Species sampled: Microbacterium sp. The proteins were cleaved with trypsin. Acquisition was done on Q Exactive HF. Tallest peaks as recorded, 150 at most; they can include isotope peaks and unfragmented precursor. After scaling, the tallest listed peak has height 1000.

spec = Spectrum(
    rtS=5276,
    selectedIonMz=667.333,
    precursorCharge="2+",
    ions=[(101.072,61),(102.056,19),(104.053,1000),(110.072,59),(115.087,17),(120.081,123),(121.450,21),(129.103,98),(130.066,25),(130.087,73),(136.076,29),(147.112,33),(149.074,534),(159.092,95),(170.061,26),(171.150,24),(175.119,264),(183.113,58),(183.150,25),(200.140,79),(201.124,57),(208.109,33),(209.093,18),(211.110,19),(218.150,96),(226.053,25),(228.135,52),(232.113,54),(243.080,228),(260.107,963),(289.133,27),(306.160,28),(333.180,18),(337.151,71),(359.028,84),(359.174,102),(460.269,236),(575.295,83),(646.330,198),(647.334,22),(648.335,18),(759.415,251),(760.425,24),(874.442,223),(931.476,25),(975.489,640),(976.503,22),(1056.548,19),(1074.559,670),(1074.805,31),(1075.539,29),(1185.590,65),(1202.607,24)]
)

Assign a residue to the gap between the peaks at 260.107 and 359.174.
Measured gap 99.067 versus residue mass 99.068: a match to valine (V).

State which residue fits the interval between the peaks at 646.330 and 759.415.
The spacing comes out at 113.085. That corresponds to leucine or isoleucine (L/I), residue mass 113.084.

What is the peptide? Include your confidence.
MQVTDLADWVR (confidence 99%)

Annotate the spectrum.
101.072 -> Q immonium; 104.053 -> M immonium; 159.092 -> W immonium; 175.119 -> y1; 183.113 -> int(VT-H2O); 200.140 -> int(QV-CO); 201.124 -> int(VT); 228.135 -> int(QV); 232.113 -> a2; 243.080 -> b2-NH3; 260.107 -> b2; 359.174 -> b3; 460.269 -> y3; 575.295 -> y4; 646.330 -> y5; 647.334 -> y5 iso1; 648.335 -> y5 iso2; 759.415 -> y6; 760.425 -> y6 iso1; 874.442 -> y7; 975.489 -> y8; 1056.548 -> y9-H2O; 1074.559 -> y9; 1185.590 -> y10-NH3; 1202.607 -> y10